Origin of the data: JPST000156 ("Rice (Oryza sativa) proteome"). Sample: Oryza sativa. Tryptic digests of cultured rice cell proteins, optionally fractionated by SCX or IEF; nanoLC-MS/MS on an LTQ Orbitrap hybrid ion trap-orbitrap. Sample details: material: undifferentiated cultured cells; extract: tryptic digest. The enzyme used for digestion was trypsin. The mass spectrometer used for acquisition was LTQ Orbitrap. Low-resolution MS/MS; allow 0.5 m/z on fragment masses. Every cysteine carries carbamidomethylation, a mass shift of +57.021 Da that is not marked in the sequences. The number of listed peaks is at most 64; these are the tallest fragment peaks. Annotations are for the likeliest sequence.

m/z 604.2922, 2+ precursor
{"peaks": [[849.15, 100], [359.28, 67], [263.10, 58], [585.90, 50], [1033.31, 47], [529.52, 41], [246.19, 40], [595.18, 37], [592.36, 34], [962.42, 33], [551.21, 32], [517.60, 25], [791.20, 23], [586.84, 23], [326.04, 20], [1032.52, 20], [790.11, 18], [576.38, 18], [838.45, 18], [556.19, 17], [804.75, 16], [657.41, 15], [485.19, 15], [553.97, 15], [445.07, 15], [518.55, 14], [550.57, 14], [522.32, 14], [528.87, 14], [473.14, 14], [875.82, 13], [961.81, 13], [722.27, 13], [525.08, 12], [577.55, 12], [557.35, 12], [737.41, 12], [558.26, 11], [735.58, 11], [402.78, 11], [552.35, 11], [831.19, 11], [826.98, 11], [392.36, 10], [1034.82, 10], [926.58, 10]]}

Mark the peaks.
246.19 (y2 +AR), 359.28 (y3 +L), 529.52 (y5 +GL), 657.41 (y6 +Q), 402.78 (y7 2+ +F), 551.21 (b4), 962.42 (b8), 595.18 (parent-H2O 2+), 552.35 (b4 isotope)

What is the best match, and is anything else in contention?
[+42.0106]-MDDFQGLLAR
P(correct): 99%

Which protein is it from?
Expressed protein (LOC_Os12g36180, Q2QNZ9), residues 1 to 10 (shared; other genes: 1).

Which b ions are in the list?
b4 and b8.

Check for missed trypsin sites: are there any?
Missed sites: 0.